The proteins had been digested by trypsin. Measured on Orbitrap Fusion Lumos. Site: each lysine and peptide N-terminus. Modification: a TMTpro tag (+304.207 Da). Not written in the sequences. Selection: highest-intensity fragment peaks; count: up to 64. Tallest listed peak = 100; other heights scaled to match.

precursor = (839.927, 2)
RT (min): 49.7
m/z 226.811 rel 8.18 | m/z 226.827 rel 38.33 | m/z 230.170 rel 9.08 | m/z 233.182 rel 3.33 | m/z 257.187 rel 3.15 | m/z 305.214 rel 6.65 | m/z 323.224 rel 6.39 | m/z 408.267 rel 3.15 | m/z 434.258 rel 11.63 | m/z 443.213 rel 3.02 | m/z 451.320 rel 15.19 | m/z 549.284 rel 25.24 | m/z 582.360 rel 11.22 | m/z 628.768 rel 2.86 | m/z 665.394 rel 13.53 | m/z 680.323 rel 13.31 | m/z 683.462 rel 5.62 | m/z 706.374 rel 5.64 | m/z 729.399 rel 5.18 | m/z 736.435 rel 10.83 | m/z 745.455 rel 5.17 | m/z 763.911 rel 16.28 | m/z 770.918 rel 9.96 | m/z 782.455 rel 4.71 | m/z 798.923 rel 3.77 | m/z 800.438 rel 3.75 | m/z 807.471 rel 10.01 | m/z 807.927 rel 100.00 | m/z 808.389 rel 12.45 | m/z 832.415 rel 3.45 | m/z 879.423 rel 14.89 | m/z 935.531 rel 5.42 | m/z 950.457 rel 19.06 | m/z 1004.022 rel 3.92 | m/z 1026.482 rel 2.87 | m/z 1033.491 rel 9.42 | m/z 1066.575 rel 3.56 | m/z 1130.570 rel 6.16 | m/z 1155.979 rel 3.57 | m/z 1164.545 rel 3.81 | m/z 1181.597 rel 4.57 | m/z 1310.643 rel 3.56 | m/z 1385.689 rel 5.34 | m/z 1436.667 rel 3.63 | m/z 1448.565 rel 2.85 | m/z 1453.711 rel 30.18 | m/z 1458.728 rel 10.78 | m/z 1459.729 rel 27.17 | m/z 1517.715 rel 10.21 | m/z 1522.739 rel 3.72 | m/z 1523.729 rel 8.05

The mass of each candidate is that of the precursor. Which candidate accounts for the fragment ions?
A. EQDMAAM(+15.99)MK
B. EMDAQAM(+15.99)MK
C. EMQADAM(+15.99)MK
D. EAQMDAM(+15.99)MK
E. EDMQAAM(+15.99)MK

Result: E, EDMQAAM(+15.99)MK. Matched b and y ions: 8 for A, 8 for B, 7 for C, 7 for D and 11 for E.

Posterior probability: 98%
Labelled peaks: intact tag (305.214), b1 (434.258), y1 (451.320), b2 (549.284), y2 (582.360), y3-CH4SO (665.394), b3 (680.323), y3 (729.399), y4-CH4SO (736.435), y4 (800.438), y5-CH4SO (807.471), precursor-CH4SO^2+ (807.927), b4 (808.389), b5 (879.423), y6-CH4SO (935.531), b6 (950.457), b7-CH4SO (1033.491), y7-CH4SO (1066.575), y7 (1130.570), y8-CH4SO (1181.597)